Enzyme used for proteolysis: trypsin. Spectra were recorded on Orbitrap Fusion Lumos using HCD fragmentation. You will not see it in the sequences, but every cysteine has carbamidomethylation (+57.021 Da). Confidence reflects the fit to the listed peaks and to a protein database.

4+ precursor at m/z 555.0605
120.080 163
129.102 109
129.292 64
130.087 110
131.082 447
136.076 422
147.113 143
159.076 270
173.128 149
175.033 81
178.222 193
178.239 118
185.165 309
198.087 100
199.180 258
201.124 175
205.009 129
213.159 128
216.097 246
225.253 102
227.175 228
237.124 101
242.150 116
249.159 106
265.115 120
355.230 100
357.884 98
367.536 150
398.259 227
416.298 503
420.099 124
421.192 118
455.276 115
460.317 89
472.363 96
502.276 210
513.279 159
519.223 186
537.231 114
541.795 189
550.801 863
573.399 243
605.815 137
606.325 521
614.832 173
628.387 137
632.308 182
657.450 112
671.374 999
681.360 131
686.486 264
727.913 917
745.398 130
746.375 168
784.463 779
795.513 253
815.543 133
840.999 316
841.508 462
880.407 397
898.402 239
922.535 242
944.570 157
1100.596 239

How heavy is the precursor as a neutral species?
Taking the proton mass 1.00728 off the m/z and then multiplying by 4 gives 2216.213 Da.

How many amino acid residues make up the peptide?
The peptide is 19 residues long.

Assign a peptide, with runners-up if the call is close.
1. SANTYLLLIQPHHTPDLRK [high, 99%]

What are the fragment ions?
| m/z | ion |
|---|---|
| 129.102 | y1-H2O |
| 130.087 | y1-NH3 |
| 131.082 | a2 |
| 136.076 | immonium Y |
| 147.113 | y1 |
| 159.076 | b2 |
| 198.087 | int NT-H2O |
| 199.180 | int LL-CO |
| 216.097 | int NT |
| 227.175 | int LL |
| 242.150 | int IQ |
| 367.536 | y9+++ |
| 416.298 | y3 |
| 502.276 | y8++ |
| 519.223 | b5-H2O |
| 537.231 | b5 |
| 541.795 | y9-H2O++ |
| 550.801 | y9++ |
| 614.832 | y10++ |
| 632.308 | b6-H2O |
| 671.374 | y11++ |
| 727.913 | y12++ |
| 746.375 | b7-NH3 |
| 784.463 | y13++ |
| 840.999 | y14++ |
| 841.508 | y14++ iso1 |
| 922.535 | y15++ |
| 1100.596 | y9 |

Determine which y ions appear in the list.
y1, y3, y8, y9, y10, y11, y12, y13, y14 and y15.

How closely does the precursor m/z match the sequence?
The calculated m/z is 555.0589, so the error is +2.8 ppm.